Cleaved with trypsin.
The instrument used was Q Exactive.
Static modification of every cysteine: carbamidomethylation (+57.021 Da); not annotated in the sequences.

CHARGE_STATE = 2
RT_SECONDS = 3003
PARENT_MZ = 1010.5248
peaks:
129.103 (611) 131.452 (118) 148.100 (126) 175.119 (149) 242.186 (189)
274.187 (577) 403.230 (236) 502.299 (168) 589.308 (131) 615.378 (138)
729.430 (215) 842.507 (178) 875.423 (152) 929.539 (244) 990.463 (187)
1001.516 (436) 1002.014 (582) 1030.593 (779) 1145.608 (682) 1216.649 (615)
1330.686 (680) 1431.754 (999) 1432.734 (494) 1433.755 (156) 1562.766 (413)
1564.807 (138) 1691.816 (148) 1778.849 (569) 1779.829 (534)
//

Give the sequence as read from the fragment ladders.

The precursor, m/z 1010.5248 with charge state 2+, has neutral mass 2019.035 Da.

y-ion ladder, read starting at the C-terminus, from H2O plus a proton (19.018):
y1 175.119: +156.101 = R
y2 274.187: +99.068 = V
y3 403.230: +129.043 = E
y4 502.299: +99.069 = V
y5 615.378: +113.079 = L/I
y6 729.430: +114.052 = N
y7 842.507: +113.077 = L/I
y8 929.539: +87.032 = S
y9 1030.593: +101.054 = T
y10 1145.608: +115.015 = D
y11 1216.649: +71.041 = A
y12 1330.686: +114.037 = N
y14 1562.766: +232.080 = a gap consistent with M + T
y15 1691.816: +129.050 = E
y16 1778.849: +87.033 = S
From: last y ion; to: whole peptide (MH+); difference: 241.19 = a gap consistent with K + L/I

b ions, from the N-terminus, starting at a proton (1.007):
b2 242.186: +241.179 = a gap consistent with K + L/I
b(n) 589.308: +347.122 = a gap, not read here
b(n) 875.423: +286.115 = a gap, not read here
b(n) 990.463: +115.040 = D

b 589.308 plus y 1562.766 differs from the neutral mass plus two protons by 131.02 = M
b 589.308 plus y 1330.686 differs from the neutral mass plus two protons by 101.06 = T

From these steps alone: (241.179 Da)SEMTNADTSLNLVEVR. Leu and Ile weigh the same, so both are written L.

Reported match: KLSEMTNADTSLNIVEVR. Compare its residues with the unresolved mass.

The gap of 241.179 is KL, calculated 241.179.
Whole peptide: calculated 2019.031 Da, measured 2019.035.

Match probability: 0.99
Peak labels: 175.119 y1, 242.186 b2, 274.187 y2, 403.230 y3, 502.299 y4, 589.308 b5, 615.378 y5, 729.430 y6, 842.507 y7, 875.423 b8, 929.539 y8, 990.463 b9, 1001.516 p-H2O^2, 1002.014 p-NH3^2, 1030.593 y9, 1145.608 y10, 1216.649 y11, 1330.686 y12, 1431.754 y13, 1562.766 y14, 1691.816 y15, 1778.849 y16